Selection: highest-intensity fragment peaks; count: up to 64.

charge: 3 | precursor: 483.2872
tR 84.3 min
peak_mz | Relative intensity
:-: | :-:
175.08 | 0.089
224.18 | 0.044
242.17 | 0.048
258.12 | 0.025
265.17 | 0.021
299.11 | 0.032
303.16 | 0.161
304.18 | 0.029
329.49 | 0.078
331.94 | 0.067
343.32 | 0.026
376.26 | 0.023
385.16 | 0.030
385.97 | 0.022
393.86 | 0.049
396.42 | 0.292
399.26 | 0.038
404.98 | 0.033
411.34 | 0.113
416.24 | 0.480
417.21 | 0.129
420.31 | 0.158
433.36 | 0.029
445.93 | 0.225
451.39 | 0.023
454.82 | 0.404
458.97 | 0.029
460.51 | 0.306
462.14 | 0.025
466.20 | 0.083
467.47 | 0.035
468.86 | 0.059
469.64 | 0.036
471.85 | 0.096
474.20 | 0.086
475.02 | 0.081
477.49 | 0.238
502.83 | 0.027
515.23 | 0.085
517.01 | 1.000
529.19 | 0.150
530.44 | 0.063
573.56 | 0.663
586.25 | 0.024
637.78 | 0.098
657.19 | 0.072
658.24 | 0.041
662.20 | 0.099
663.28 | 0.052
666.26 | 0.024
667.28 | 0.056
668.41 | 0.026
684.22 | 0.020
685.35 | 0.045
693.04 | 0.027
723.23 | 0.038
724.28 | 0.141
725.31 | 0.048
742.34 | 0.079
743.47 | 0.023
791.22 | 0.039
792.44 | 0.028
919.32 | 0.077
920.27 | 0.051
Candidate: [TMT6plex]-ITAFEQLIQR
Confidence: 99%
Precursor mass error: +0.0 ppm
Share of listed intensity explained: 59%
Bonds covered: 9 of 9
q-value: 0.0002
Protein: Sorbin and SH3 domain-containing protein 1 (Sorbs1, Q62417)
Location: 682-691
Stretches of unproven order: none
Matched peaks:
- 175.08: y1
- 303.16: y2
- 343.32: b1
- 393.86: y6^2+
- 396.42: b5^2+
- 416.24: y3 or a2
- 460.51: b6^2+
- 477.49: precursor-18^3+
- 502.83: y8^2+
- 515.23: b3
- 517.01: b7^2+
- 529.19: y4
- 573.56: b8^2+
- 637.78: b9^2+
- 657.19: y5
- 662.20: b4
- 663.28: b4 iso1
- 791.22: b5
- 919.32: b6
- 920.27: b6 iso1

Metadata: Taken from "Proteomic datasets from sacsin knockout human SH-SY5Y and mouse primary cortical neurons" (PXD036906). Sample species: Mus musculus. Enzymatic digestion was performed using trypsin. Fragmentation was carried out by CID. Fragment masses are of low resolution, good to about 0.5 m/z.